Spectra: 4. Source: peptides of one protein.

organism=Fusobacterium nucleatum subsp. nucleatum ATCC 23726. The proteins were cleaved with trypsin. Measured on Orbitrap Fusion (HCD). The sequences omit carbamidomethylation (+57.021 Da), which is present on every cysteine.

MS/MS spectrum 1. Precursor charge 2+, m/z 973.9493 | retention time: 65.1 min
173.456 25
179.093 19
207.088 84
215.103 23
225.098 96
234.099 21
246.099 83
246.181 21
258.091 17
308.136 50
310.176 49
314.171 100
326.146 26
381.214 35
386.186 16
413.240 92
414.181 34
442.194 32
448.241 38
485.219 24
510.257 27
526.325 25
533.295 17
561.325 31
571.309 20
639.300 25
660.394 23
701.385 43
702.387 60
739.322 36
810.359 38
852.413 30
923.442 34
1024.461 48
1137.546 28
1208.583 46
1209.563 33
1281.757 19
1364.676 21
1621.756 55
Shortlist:
1. HSTPCGVALGDNVEEAYK: 99%
Fragment annotation: 207.09 b2-H2O, 225.10 b2, 258.09 internal-PC, 308.14 b3-H2O, 310.18 y2, 326.15 b3, 381.21 y3, 414.18 internal-PCGV, 485.22 internal-PCGVA, 510.26 y4, 639.30 y5, 739.32 b7, 810.36 b8, 852.41 y7, 923.44 b9, 1024.46 y9, 1137.55 y10, 1208.58 y11, 1364.68 y13, 1621.76 y15

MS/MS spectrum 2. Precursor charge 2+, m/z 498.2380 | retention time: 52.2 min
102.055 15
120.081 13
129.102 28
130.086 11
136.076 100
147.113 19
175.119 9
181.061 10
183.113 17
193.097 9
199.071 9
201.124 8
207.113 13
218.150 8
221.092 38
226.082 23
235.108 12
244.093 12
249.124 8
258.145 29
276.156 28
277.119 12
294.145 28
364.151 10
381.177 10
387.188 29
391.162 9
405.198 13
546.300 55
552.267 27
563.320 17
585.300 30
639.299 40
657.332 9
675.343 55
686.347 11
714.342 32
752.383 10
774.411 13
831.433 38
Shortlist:
1. ENLSFEEK: 99%
Fragment annotation: 102.06 a1, 120.08 imm. F, 129.10 y1-H2O, 130.09 y1-NH3, 147.11 y1, 226.08 b2-H2O, 244.09 b2, 258.15 y2-H2O, 276.16 y2, 364.15 internal-SFE, 387.19 y3-H2O, 405.20 y3, 552.27 y4, 639.30 y5, 752.38 y6
Probably co-isolated: YGVEGLNSR, charge 2, m/z 497.75; its peaks: 175.12 y1, 221.09 b2, 546.30 y5, 675.34 y6, 774.41 y7, 831.43 y8

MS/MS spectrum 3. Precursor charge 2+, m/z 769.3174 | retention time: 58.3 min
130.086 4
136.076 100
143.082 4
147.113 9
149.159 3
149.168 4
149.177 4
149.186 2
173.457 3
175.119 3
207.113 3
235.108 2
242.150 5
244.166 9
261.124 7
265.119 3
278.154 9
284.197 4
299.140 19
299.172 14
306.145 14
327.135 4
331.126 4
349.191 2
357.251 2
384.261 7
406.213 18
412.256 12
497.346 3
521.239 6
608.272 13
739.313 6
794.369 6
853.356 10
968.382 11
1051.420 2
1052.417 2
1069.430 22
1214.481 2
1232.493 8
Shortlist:
1. AAYYTDNMSDGAMK: 99%
Fragment annotation: 130.09 y1-NH3, 136.08 imm. Y, 143.08 b2, 147.11 y1, 207.11 internal-AY-CO, 235.11 internal-AY, 261.12 y2-NH3, 265.12 internal-YT, 278.15 y2, 299.14 internal-YY-CO, 306.15 b3, 327.14 internal-YY, 331.13 internal-TDN, 349.19 y3, 406.21 y4, 521.24 y5, 608.27 y6, 739.31 y7, 853.36 y8, 968.38 y9, 1051.42 y10-H2O, 1052.42 y10-H2O+i, 1069.43 y10, 1214.48 y11-H2O, 1232.49 y11

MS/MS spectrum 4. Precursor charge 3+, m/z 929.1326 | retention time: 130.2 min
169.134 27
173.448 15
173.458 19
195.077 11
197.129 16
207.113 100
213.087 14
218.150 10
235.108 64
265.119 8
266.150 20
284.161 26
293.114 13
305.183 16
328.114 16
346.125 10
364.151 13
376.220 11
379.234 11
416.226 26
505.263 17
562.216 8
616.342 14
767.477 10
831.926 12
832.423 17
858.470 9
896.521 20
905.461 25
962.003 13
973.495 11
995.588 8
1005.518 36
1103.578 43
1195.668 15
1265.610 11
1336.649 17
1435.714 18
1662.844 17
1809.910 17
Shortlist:
1. AYETDPVSIFGGIVAFNREVDEASAK: 99%
Fragment annotation: 169.13 internal-PV-CO, 197.13 internal-PV, 207.11 a2, 213.09 internal-DP, 218.15 y2, 235.11 b2, 265.12 internal-YE-CO, 266.15 internal-PVS-H2O, 284.16 internal-PVS, 293.11 internal-YE, 305.18 y3, 328.11 internal-ETD-H2O, 346.13 internal-ETD, 364.15 b3, 376.22 y4, 505.26 y5, 562.22 b5-H2O, 831.93 y16^2, 832.42 y16^2+i, 905.46 y17^2, 962.00 y18^2, 1005.52 y19^2, 1103.58 y21^2, 1265.61 y11, 1336.65 y12, 1435.71 y13, 1662.84 y16, 1809.91 y17

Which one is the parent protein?
Bifunctional purine biosynthesis protein PurH (purH, D5RA24).

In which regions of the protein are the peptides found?
ENLSFEEK (111-118), AAYYTDNMSDGAMK (218-231), HSTPCGVALGDNVEEAYK (269-286), AYETDPVSIFGGIVAFNREVDEASAK (288-313).

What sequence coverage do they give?
They cover 13% of the protein, 66 of its 504 residues.